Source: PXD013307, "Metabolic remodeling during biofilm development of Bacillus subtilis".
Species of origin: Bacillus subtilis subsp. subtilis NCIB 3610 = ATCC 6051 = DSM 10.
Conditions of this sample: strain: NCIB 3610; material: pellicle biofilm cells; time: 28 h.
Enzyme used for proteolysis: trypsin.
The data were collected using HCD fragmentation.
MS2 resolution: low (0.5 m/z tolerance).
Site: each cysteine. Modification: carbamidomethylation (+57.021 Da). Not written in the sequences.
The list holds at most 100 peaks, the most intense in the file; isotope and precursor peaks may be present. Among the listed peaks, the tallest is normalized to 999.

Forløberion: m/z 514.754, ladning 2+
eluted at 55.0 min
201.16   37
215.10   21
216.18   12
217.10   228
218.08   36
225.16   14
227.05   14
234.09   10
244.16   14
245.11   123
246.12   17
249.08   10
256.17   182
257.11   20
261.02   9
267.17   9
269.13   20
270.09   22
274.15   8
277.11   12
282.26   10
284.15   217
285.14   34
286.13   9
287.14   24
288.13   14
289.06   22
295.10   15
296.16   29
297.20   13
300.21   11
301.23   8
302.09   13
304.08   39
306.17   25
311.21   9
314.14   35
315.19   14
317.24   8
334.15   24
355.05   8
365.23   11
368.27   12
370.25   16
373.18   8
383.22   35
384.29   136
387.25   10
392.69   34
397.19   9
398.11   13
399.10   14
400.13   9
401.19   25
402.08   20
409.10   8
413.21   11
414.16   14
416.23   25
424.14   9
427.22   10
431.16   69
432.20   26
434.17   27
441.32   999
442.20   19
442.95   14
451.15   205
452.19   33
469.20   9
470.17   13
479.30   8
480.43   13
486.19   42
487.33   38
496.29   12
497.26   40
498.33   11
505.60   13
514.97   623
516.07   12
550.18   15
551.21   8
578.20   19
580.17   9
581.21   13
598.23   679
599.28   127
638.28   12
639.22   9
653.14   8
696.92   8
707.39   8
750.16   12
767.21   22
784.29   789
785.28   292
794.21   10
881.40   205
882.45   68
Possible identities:
- FPWFFER - almost certain, 99%
Monoisotopic mass: 1027.4916 Da | Matched intensity: 63% | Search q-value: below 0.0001
Peak annotations:
217.10: a2
245.11: b2
287.14: y2-NH3
304.08: y2
392.69: y5²⁺
431.16: b3
432.20: b3 iso1
434.17: y3-NH3
441.32: y6²⁺
451.15: y3
452.19: y3 iso1
598.23: y4
599.28: y4 iso1
767.21: y5-NH3
784.29: y5
785.28: y5 iso1
881.40: y6
882.45: y6 iso1